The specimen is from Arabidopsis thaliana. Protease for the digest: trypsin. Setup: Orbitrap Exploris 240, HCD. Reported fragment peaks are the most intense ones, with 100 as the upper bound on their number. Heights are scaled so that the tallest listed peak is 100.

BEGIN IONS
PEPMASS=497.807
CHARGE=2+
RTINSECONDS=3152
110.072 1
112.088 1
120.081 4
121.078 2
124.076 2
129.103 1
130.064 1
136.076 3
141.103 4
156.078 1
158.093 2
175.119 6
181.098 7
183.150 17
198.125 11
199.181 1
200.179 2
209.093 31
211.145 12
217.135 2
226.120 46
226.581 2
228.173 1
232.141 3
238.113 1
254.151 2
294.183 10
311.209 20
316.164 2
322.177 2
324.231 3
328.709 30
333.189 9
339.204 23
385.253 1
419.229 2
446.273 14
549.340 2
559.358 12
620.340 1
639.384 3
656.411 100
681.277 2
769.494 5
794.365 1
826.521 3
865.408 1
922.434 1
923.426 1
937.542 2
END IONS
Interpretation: QPLPVTALR (95%)
Explained intensity: 77%
Cleavages seen: 4 of 8
Precursor neutral mass: 993.599 Da
Order not shown by the fragments: Q1-P2, V5-L8
Peak labels: 656.411 (y6); 226.120 (b2); 209.093 (b2-NH3); 328.709 (y6 2+); 339.204 (b3); 311.209 (a3); 183.150 (int. PL-CO); 559.358 (y5); 211.145 (int. PL); 198.125 (a2); 175.119 (y1); 769.494 (y7); 639.384 (y6-NH3); 322.177 (b3-NH3); 158.093 (y1-NH3); 419.229 (b4-NH3); 112.088 (R-NH3 immonium); 385.253 (y7 2+)